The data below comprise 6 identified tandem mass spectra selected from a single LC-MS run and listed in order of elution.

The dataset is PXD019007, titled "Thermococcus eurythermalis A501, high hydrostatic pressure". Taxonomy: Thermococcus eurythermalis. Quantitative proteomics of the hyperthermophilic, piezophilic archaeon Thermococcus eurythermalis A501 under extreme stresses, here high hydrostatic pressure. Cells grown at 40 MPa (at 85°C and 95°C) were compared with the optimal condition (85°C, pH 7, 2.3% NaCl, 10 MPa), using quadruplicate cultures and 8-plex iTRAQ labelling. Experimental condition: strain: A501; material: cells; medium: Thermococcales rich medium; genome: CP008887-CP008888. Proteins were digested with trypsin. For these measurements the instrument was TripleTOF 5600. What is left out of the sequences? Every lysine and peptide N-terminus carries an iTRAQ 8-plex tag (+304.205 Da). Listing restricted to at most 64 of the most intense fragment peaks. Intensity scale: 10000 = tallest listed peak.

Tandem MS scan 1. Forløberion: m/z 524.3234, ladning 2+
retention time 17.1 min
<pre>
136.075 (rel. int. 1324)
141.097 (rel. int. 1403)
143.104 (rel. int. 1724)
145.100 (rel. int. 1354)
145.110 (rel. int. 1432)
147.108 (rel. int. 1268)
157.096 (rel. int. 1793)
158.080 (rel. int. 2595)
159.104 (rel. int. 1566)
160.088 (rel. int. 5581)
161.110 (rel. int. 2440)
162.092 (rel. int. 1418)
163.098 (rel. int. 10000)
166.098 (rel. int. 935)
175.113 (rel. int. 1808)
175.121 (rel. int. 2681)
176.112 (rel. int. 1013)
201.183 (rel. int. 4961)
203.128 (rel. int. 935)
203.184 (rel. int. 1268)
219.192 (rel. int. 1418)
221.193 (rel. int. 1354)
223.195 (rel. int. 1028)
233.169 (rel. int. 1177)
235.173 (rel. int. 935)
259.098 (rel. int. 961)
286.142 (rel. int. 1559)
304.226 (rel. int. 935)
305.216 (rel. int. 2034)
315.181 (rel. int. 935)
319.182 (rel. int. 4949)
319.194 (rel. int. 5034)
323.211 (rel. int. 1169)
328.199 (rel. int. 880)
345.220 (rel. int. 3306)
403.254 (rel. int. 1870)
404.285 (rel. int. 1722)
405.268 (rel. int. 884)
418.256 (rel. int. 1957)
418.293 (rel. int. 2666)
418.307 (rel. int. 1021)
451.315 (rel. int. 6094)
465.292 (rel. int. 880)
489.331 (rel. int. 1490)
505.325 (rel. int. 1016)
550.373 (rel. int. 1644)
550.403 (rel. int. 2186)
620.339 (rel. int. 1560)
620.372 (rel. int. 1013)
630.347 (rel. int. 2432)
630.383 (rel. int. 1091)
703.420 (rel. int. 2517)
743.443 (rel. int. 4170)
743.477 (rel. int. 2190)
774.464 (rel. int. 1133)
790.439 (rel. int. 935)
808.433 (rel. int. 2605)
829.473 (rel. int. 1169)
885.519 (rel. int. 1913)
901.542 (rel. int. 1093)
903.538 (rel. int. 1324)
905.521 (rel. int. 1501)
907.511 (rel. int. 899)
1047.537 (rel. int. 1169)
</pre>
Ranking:
1. LAVDAVR | 0.90
From protein: Thermosome subunit (TEU_07875, A0A097QUV3)
Protein positions: 177-183
Residues whose order the peaks leave open: V3-D4
Peak identities:
- y1, 175.121
- y3, 345.220
- y6, 630.347
- b1, 418.293
- b2, 489.331
- b4, 703.420
- b5, 774.464
- y3-NH3, 328.199

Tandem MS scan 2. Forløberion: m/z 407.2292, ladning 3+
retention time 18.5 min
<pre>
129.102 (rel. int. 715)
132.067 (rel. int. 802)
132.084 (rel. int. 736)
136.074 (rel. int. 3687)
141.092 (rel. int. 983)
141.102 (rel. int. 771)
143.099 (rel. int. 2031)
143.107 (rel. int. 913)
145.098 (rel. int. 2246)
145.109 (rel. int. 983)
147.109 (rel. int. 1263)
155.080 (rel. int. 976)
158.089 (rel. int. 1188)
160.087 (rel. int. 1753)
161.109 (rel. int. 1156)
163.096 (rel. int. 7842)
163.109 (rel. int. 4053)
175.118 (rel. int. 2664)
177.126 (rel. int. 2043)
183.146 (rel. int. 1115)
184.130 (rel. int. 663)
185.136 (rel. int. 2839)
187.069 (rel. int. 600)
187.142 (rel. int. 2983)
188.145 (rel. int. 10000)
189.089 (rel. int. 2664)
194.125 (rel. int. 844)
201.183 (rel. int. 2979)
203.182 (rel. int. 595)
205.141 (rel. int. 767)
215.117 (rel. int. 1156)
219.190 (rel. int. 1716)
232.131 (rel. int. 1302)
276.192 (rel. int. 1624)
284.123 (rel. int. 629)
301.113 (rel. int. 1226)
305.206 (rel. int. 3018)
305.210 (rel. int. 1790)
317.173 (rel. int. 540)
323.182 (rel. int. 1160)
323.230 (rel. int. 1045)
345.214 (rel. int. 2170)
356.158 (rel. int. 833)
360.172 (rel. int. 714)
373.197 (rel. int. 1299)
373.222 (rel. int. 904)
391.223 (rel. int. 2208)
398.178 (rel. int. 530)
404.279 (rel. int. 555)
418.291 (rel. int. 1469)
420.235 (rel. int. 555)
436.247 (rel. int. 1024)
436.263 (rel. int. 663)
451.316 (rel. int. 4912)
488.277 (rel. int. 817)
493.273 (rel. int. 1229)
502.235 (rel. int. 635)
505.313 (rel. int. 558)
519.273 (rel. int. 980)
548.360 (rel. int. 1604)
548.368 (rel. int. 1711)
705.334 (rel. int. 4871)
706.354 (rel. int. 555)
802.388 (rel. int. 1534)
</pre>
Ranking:
1. IPGENMVR | 0.90
From protein: Glycerol-3-phosphate ABC transporter ATP-binding protein (TEU_03475, A0A097QSP4)
Protein positions: 304-311
Residues whose order the peaks leave open: G3-E4, N5-V7
Peak identities:
- y1, 175.118
- y4, 519.273
- y6, 705.334
- y7, 802.388
- b1, 418.291
- intact tag, 305.210

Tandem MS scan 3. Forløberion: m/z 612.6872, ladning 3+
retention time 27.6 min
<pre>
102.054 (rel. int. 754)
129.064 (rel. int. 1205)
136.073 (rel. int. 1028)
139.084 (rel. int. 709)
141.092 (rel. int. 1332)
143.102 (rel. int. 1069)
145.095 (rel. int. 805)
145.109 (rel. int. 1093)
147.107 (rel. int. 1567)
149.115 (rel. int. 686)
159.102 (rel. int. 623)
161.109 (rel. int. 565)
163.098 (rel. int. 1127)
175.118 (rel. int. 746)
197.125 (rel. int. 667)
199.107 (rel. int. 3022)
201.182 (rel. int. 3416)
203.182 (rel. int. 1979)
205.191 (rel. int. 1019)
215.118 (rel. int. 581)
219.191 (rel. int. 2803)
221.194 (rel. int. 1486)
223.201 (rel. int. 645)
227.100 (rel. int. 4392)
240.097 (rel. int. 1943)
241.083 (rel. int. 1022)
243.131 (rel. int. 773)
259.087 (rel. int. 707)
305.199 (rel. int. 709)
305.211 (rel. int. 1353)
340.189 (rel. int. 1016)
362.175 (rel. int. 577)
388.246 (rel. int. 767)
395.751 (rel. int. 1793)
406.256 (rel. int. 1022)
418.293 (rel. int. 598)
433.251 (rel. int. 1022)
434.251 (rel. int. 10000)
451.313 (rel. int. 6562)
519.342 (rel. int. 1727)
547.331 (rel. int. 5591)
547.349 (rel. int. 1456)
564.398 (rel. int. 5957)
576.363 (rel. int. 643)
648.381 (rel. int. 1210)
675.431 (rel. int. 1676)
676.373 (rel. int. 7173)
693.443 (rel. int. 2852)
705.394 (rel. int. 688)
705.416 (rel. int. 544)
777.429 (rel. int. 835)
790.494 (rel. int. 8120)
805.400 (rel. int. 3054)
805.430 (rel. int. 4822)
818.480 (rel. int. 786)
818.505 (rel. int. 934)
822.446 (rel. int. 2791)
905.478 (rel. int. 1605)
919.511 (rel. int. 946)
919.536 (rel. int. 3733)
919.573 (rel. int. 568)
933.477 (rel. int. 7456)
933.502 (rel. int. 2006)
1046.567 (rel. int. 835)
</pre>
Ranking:
1. ELEEQIPELK | 0.99
From protein: Small ribosomal subunit protein eS19 (rps19e, A0A097QW00)
Protein positions: 139-148
Residues whose order the peaks leave open: none
Peak identities:
- y1, 451.313
- y2, 564.398
- y3, 693.443
- y4, 790.494
- y4^2, 395.751
- b1, 434.251
- b2, 547.331
- b3, 676.373
- b4, 805.430
- b5, 933.477
- b6, 1046.567
- y3-H2O, 675.431
- a1, 406.256
- a2, 519.342
- a3, 648.381
- a4, 777.429
- a5, 905.478
- int. PE-CO, 199.107
- int. PE, 227.100
- int. LE, 243.131
- immonium E, 102.054
- intact tag, 305.211

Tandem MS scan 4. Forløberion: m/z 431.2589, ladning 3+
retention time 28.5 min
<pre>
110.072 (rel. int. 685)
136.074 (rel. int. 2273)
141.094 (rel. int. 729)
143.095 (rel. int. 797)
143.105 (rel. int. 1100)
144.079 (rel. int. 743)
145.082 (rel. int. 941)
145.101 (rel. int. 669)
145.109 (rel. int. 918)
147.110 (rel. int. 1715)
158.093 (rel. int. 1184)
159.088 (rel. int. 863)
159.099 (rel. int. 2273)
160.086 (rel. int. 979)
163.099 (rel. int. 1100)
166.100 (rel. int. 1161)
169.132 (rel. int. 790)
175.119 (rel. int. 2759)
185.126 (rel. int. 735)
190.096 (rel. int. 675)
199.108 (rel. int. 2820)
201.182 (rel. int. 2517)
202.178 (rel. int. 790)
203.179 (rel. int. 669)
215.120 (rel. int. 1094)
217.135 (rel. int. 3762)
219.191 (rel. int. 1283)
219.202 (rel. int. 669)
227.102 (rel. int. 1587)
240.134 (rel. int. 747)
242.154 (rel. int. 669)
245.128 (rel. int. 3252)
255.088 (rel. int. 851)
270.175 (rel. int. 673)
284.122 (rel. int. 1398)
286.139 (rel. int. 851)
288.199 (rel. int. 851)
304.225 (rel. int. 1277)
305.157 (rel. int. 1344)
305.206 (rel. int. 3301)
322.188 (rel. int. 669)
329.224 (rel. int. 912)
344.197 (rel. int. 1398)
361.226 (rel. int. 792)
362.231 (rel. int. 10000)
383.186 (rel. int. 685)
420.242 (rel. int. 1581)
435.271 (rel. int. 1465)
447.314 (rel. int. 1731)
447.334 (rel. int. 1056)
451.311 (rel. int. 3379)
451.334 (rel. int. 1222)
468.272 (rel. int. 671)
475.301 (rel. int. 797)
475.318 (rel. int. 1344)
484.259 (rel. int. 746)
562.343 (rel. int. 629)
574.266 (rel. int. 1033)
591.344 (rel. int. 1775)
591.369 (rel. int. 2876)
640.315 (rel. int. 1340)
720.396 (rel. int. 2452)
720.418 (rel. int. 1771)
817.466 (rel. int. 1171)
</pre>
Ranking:
1. GIPEGVIFR | 0.99
From protein: Peptide ABC transporter permease (TEU_02575, A0A097QS55)
Protein positions: 241-249
Residues whose order the peaks leave open: G5-V6
Peak identities:
- y1, 175.119
- y2, 322.188
- y3, 435.271
- y5, 591.369
- y6, 720.396
- y7, 817.466
- b1, 362.231
- b2, 475.318
- y1-NH3, 158.093
- y2-NH3, 305.157
- int. PEG, 284.122
- int. EGV, 286.139

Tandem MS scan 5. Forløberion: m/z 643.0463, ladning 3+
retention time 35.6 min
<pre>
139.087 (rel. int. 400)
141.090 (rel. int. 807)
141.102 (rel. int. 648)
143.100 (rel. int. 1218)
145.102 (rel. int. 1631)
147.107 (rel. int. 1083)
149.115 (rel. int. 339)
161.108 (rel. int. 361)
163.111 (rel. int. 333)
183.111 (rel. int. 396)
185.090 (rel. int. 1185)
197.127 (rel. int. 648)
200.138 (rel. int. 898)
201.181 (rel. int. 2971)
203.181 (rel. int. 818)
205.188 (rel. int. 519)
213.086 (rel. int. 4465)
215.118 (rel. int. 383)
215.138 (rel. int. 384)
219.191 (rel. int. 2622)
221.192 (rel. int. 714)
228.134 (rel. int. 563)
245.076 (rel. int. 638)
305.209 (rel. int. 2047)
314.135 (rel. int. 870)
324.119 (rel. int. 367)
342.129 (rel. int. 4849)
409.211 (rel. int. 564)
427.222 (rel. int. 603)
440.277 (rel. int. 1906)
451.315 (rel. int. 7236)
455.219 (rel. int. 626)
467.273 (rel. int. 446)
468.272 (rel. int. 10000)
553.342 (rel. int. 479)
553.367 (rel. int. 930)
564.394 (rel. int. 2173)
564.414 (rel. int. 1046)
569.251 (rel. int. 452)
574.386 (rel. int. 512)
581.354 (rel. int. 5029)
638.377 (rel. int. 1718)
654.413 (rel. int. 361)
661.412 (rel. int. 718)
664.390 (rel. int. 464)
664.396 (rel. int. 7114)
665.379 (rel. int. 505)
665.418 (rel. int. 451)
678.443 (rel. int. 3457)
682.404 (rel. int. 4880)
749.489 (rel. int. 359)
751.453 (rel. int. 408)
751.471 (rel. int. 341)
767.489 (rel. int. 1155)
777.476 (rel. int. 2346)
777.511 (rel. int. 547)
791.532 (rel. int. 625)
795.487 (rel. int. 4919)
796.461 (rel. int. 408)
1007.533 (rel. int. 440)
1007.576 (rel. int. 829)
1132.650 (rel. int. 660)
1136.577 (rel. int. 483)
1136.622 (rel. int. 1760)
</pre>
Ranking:
1. YITLPDEINLK | 0.99
From protein: Molybdate/tungstate-binding protein WtpA (TEU_00085, A0A097QQW7)
Protein positions: 242-252
Residues whose order the peaks leave open: P5-D6
Peak identities:
- y1, 451.315
- y2, 564.394
- y3, 678.443
- y4, 791.532
- y7, 1132.650
- b1, 468.272
- b2, 581.354
- b3, 682.404
- b4, 795.487
- b6, 1007.576
- b7, 1136.622
- y3-NH3, 661.412
- y9-NH3^2, 665.379
- b3-H2O, 664.396
- b4-H2O, 777.476
- a1, 440.277
- a2, 553.367
- a3, 654.413
- a4, 767.489
- int. PD-CO, 185.090
- int. IT-H2O, 197.127
- int. IN-CO, 200.138
- int. PD, 213.086
- int. IT, 215.138
- int. IN, 228.134
- int. DE, 245.076
- int. PDE-H2O, 324.119
- int. PDE, 342.129
- int. PDEIN, 569.251
- intact tag, 305.209

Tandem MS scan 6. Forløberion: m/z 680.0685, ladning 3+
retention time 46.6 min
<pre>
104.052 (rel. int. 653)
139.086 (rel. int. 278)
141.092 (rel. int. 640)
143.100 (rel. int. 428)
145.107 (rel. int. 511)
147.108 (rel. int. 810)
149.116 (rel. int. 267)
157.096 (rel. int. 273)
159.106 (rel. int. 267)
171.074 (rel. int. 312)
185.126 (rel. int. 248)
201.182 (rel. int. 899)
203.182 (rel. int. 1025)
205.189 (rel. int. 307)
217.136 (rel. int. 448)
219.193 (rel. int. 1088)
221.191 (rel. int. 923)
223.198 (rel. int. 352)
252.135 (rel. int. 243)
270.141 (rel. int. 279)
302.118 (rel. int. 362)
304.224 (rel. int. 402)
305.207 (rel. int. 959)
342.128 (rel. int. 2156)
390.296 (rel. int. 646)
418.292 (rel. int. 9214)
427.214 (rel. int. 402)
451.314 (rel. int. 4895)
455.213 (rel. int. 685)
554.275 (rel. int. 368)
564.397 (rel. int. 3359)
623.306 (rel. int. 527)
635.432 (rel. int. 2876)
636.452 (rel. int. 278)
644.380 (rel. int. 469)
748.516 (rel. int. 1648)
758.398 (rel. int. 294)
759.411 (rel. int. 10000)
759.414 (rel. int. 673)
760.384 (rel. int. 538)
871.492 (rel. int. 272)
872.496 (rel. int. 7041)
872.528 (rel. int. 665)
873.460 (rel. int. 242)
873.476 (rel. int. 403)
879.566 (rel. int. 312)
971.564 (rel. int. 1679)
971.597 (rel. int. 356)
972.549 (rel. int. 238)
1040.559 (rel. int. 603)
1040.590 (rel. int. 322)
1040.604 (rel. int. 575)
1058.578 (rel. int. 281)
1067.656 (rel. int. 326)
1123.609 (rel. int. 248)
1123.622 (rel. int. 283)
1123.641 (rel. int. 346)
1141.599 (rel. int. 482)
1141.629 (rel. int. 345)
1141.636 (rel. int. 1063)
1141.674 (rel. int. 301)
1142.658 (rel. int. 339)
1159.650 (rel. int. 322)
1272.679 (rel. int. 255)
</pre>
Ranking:
1. LPEDIVSTMIALK | 0.99
From protein: Flagellar protein D (TEU_11620, A0A097QWU7)
Protein positions: 347-359
Residues whose order the peaks leave open: P2-E3, S7-T8
Peak identities:
- y1, 451.314
- y2, 564.397
- y3, 635.432
- y4, 748.516
- y5, 879.566
- b1, 418.292
- b3, 644.380
- b4, 759.414
- b5, 872.496
- b6, 971.564
- b8, 1159.650
- b7-H2O, 1040.590
- b8-H2O, 1141.636
- b9-H2O, 1272.679
- a1, 390.296
- int. IA, 185.126
- int. PED, 342.128
- int. PEDI, 455.213
- int. PEDIV, 554.275
- immonium M, 104.052